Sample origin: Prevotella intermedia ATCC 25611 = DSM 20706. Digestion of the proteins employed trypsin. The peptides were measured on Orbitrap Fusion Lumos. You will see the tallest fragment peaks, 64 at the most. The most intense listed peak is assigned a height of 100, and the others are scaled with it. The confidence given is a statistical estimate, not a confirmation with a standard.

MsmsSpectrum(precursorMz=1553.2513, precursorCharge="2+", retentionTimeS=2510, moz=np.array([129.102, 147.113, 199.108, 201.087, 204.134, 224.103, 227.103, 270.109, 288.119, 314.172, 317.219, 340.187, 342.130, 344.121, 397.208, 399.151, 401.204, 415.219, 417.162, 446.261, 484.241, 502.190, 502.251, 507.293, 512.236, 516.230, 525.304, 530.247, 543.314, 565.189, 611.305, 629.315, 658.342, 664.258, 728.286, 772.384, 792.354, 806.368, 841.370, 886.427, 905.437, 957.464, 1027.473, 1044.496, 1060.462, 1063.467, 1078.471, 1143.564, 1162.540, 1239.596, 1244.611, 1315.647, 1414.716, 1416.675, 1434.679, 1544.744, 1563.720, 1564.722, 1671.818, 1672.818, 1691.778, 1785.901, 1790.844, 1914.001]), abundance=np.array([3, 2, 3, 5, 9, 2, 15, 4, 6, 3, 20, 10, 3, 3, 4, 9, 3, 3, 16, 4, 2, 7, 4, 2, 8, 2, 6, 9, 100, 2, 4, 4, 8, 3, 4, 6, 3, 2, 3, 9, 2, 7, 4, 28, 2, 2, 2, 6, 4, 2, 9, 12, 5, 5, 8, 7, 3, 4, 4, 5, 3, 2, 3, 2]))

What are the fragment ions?
y1-H2O at 129.102 | y1 at 147.113 | PE-CO internal at 199.108 | AE internal at 201.087 | y2 at 204.134 | PE internal at 227.103 | b3-H2O at 270.109 | b3 at 288.119 | AEI internal at 314.172 | y3 at 317.219 | PEI internal at 340.187 | DPE internal at 342.130 | NND internal at 344.121 | PEIG internal at 397.208 | b4-H2O at 399.151 | SAEI internal at 401.204 | b4 at 417.162 | y4 at 446.261 | a5 at 502.251 | b5-H2O at 512.236 | y5-H2O at 525.304 | b5 at 530.247 | y5 at 543.314 | b6-H2O at 611.305 | b6 at 629.315 | y6 at 658.342 | y7 at 772.384 | y8 at 886.427 | y9 at 957.464 | y10-NH3 at 1027.473 | y10 at 1044.496 | b10-H2O at 1060.462 | b10 at 1078.471 | y11 at 1143.564 | y12 at 1244.611 | y13 at 1315.647 | y14 at 1414.716 | b13-H2O at 1416.675 | b13 at 1434.679 | precursor-NH3++ at 1544.744 | b14 at 1563.720 | b14 M+1 at 1564.722 | y16 at 1671.818 | y16 M+1 at 1672.818 | b15 at 1691.778 | b16 at 1790.844

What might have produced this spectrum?
* ESAEIVGDNYDKIEQVATVSANNDPEIGK	0.99

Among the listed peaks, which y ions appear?
y1, y2, y3, y4, y5, y6, y7, y8, y9, y10, y11, y12, y13, y14 and y16.

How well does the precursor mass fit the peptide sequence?
Error in ppm: +3.0 (calculated m/z 1553.2466).

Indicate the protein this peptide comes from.
Chaperonin GroEL (groL, A0A246EU22), residues 132 to 160 (not unique: other genes encoding it, 1).

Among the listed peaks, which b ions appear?
b3, b4, b5, b6, b10, b13, b14, b15 and b16.